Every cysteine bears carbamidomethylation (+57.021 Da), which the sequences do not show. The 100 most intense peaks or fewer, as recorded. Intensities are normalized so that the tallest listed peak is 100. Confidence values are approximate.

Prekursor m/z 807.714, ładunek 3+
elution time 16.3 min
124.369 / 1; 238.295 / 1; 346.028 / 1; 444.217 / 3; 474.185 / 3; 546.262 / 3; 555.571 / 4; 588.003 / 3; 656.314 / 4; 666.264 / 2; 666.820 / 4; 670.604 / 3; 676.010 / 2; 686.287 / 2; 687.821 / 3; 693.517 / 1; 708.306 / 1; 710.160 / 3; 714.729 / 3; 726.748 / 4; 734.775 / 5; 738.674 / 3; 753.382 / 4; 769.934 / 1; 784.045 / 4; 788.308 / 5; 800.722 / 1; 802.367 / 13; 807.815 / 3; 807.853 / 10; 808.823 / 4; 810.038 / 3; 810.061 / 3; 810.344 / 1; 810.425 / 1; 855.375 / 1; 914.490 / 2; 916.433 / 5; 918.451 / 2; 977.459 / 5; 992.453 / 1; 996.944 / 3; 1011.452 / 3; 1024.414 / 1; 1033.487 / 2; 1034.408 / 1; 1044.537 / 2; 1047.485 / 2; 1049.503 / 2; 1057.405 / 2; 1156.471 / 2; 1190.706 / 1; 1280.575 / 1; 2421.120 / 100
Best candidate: EKGEFIEVDPADVHYM(+15.99)DVSPK (60%)
Explained peaks:
y7: 855.375
y8 +H: 992.453
y9^2 +V: 546.262
y12^2 +PAD: 687.821
b4: 444.217
b9: 1047.485
precursor: 2421.120

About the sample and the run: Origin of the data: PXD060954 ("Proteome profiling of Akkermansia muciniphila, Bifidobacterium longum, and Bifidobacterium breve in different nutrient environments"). The sample was sourced from Akkermansia muciniphila ATCC BAA-835. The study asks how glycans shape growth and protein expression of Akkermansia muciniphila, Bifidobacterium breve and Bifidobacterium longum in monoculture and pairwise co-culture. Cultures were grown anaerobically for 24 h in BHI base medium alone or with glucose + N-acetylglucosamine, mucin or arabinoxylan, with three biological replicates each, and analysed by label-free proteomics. Sample conditions: strain: ATCC BAA-835; treatment: monoculture; medium: BHI base medium; material: cell pellet; time: 24 h. Protein cleavage by trypsin. Instrument for these spectra: timsTOF Pro.